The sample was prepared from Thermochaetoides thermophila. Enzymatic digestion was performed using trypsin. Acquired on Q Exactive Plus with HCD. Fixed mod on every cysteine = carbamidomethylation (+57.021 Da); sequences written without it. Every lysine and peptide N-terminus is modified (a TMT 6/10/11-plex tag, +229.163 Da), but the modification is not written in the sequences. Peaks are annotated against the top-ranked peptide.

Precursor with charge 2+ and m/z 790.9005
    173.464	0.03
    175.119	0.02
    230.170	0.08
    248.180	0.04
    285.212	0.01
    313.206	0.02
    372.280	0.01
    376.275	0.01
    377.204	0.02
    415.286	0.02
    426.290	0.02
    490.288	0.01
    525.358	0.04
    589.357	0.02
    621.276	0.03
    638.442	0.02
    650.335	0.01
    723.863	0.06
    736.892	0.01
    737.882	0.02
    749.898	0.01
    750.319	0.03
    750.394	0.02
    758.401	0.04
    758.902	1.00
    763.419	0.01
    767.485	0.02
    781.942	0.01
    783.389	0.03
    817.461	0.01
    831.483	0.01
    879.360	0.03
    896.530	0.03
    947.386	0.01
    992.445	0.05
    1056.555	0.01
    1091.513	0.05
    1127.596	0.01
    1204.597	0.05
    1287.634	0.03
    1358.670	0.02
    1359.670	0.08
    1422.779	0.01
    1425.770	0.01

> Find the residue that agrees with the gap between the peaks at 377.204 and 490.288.
The two peaks differ by 113.084; this matches leucine or isoleucine (L/I), residue mass 113.084.

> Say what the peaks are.
175.119: y1 | 230.170: tag ion | 377.204: b1 | 426.290: b2-CH4SO | 490.288: b2 | 525.358: b3-CH4SO | 589.357: b3 | 621.276: y5 | 638.442: b4-CH4SO | 750.319: y6 | 758.902: prec-CH4SO^2 | 767.485: b5-CH4SO | 831.483: b5 | 879.360: y7 | 896.530: b6-CH4SO | 992.445: y8 | 1056.555: b7-CH4SO | 1091.513: y9 | 1127.596: b8-CH4SO | 1204.597: y10 | 1287.634: b9-H2O

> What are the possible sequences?
1. M(+15.99)LVIEECANTR | high

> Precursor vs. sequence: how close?
Using the theoretical m/z of 790.9023, one obtains an error of -2.3 ppm.